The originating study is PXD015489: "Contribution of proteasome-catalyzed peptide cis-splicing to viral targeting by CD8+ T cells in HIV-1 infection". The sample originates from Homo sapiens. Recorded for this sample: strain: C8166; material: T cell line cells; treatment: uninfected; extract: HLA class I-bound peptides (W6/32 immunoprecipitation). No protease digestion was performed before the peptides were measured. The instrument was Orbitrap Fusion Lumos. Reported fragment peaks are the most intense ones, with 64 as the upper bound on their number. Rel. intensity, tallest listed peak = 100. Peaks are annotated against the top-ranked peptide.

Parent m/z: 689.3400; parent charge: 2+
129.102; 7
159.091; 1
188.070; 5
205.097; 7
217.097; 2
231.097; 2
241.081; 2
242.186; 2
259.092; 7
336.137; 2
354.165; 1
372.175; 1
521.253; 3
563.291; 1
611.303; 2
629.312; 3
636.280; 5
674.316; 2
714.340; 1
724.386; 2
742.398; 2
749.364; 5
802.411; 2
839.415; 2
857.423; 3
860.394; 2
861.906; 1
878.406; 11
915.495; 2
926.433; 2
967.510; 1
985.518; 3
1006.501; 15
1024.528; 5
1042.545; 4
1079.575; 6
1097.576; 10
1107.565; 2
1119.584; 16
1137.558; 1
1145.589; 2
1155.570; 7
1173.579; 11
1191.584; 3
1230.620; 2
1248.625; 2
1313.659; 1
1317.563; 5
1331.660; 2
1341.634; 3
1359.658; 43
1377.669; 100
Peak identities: 159.091: immonium W | 205.097: y1 | 231.097: a2 | 241.081: b2-H2O | 259.092: b2 | 336.137: y2 | 354.165: b3-H2O | 372.175: b3 | 521.253: y4 | 611.303: b5-H2O | 629.312: b5 | 636.280: y5 | 724.386: b6-H2O | 742.398: b6 | 749.364: y6 | 839.415: b7-H2O | 857.423: b7 | 860.394: y7-H2O | 878.406: y7 | 967.510: b8-H2O | 985.518: b8 | 1006.501: y8 | 1024.528: b9-H2O | 1042.545: b9 | 1119.584: y9 | 1145.589: a10 | 1155.570: b10-H2O | 1173.579: b10 | 1230.620: y10-H2O | 1248.625: y10 | 1377.669: parent
Leading candidate: EELKEIDKGMW
Estimated probability: 99%
Modified residues: none | Elemental formula: C61H96N14O20S | Precursor error: +0.6 ppm | Intensity explained: 69% | Cleavages seen: 10 of 10 | Protein match: Ubiquinol-cytochrome c reductase complex assembly factor 2 (UQCC2, Q9BRT2) | Position in protein: 98-108 | Stretches of unproven order: none